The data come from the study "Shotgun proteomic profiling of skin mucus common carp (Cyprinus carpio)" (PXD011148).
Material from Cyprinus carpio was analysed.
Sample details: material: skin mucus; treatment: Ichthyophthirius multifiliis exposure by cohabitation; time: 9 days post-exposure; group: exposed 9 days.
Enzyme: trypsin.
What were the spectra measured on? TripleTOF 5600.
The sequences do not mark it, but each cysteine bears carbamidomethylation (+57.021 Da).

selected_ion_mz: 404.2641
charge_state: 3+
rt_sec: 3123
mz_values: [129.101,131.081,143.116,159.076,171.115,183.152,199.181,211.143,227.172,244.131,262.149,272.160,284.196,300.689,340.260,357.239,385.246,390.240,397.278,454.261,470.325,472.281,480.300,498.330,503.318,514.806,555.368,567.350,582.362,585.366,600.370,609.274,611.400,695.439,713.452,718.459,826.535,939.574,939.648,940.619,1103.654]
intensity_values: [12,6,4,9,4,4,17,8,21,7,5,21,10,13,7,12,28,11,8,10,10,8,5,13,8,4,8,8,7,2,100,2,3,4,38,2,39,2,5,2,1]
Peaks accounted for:
129.101 y1-18
131.081 a2
159.076 b2
211.143 LP internal
244.131 y2-18
272.160 b3
284.196 GLI internal
300.689 y5^2+
340.260 LIL internal
385.246 b4
390.240 y3
397.278 GLIL internal
498.330 b5
503.318 y4
555.368 y10^2+
582.362 y5-18
600.370 y5
695.439 y6-18
713.452 y6
826.535 y7
First choice: TGLILLPLKDK - 99%
PTMs: none; Calculated monoisotopic mass: 1209.7697 Da; Precursor error: +0.7 ppm; Intensity explained: 73%; Bonds covered: 8 of 10; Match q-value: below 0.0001; Observed mass: 1209.770 Da; Order not shown by the fragments: K9-K11